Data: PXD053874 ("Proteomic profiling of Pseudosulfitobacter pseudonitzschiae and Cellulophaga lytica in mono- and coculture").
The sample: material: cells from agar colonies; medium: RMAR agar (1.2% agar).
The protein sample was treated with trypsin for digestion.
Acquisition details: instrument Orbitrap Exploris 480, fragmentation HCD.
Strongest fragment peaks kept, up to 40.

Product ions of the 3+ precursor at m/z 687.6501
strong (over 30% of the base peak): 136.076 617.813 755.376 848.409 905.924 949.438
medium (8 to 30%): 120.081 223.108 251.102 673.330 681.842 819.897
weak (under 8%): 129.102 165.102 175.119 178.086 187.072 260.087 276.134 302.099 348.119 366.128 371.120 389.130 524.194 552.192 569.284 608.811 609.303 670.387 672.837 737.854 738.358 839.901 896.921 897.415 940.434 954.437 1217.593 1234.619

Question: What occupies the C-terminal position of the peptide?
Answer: Residue: arginine (R).

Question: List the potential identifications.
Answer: YSDGEFQPSFEESVRGAR [confident, 99%]

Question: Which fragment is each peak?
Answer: y1 +R at 175.119; y10(2+) at 569.284; y11 +P at 1234.619; y11(2+) at 617.813; y12(2+) +Q at 681.842; y13(2+) +F at 755.376; y14(2+) +E at 819.897; y15(2+) +G at 848.409; y16(2+) +D at 905.924; y17(2+) +S at 949.438; b2 +YS at 251.102; b3 +D at 366.128; b5 +GE at 552.192; y11-17 at 1217.593; y11-18(2+) at 608.811; y11-17(2+) at 609.303; y12-18(2+) at 672.837; y12-17(2+) at 673.330; y15-17(2+) at 839.901; y16-18(2+) at 896.921; y16-17(2+) at 897.415; y17-18(2+) at 940.434; b3-18 at 348.119; a2 at 223.108; internal GE at 187.072; internal SDG at 260.087; internal FQ at 276.134; internal DGE at 302.099; internal SDGE at 389.130; immonium F at 120.081; immonium Y at 136.076

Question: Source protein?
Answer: ribose-phosphate diphosphokinase (Celly_1774, F0RBH5, Cellulophaga lytica), residues 39 to 56.

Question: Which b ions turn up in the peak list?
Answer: b2, b3 and b5.

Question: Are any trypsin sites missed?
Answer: The sequence shows 1: after R15.